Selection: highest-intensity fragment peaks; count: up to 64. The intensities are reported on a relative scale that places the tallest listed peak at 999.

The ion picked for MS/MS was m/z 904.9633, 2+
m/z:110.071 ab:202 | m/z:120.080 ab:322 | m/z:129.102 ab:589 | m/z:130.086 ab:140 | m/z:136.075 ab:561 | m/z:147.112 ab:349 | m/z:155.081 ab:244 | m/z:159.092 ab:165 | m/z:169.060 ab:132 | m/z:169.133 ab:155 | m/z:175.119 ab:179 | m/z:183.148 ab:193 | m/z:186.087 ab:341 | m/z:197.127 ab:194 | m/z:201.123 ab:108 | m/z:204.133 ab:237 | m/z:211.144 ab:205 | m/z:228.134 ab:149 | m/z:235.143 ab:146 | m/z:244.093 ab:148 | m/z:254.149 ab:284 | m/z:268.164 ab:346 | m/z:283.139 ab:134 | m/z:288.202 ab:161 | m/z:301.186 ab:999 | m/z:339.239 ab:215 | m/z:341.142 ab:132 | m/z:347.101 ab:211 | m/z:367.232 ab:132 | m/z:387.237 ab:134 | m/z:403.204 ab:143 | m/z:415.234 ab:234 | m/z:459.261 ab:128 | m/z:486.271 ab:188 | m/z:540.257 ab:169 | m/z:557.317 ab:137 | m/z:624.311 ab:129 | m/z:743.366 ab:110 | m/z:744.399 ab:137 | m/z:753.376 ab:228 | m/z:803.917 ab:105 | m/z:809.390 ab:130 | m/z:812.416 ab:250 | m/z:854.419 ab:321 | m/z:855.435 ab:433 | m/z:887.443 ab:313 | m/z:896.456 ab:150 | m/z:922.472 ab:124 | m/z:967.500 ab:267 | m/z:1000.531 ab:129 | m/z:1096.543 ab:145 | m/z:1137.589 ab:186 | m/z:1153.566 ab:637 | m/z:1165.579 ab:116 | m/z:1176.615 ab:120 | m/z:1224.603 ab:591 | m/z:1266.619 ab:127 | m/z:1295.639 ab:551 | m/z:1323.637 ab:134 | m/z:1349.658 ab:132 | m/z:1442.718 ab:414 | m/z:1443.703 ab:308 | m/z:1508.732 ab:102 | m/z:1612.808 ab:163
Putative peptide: VPGLFAAGEITGGVHGGNR
Match confidence: 0.90
Modified residues: none | Chemical formula: C79H125N25O24 | Monoisotopic mass: 1807.9329 Da | Explained intensity: 44% | Backbone bonds with an ion: 14 of 18 | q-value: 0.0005 | Observed mass: 1807.912 Da | Specificity: one end was not made by the enzyme | Residues the ladder does not order: G12-V14, G16-N18
Fragment annotation:
110.071 imm(H)
120.080 imm(F)
169.133 a(2)
175.119 y(1)
197.127 b(2)
254.149 b(3)
268.164 internal PGL
339.239 a(4)
367.232 b(4)
403.204 y(4)
415.234 internal PGLF
486.271 internal PGLFA
540.257 y(5)
753.376 y(8)
854.419 y(9)
855.435 y(18)^2
896.456 precursor-NH3^2
967.500 y(10)
1096.543 y(11)
1153.566 y(12)
1224.603 y(13)
1295.639 y(14)
1442.718 y(15)
1612.808 y(17)

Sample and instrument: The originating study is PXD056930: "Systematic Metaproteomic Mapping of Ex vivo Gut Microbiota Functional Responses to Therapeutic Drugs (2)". Sample details: organism: human gut metagenome; material: feces (ex vivo cultured gut microbiota). Digestion was done with trypsin. Precursors were fragmented using HCD; instrument: Orbitrap Exploris 480.